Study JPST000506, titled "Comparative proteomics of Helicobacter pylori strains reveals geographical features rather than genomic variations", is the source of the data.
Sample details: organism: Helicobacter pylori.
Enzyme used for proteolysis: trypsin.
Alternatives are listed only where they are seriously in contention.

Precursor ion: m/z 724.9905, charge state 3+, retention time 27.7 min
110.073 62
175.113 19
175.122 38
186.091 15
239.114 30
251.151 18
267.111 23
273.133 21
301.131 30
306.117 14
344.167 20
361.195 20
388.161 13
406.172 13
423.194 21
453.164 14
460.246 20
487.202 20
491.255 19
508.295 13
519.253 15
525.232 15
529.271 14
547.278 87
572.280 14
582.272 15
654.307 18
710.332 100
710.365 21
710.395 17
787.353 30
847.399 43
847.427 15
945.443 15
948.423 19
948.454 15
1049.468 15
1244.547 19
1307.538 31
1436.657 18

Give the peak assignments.
547.278 y5
110.073 imm H
847.399 y7
175.122 y1
787.353 y14^2
460.246 y4
487.202 b5
1436.657 y13
654.307 y12^2
582.272 y10^2
948.454 y8
529.271 y5-18
388.161 int HYS

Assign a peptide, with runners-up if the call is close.
PGM[Oxidation]GQLHEGSNTTHYSVADR (strong)

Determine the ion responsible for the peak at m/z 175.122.
The peak at m/z 175.122 is y1: the last residue (R), charge 1+.

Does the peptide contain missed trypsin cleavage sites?
Missed sites: 0.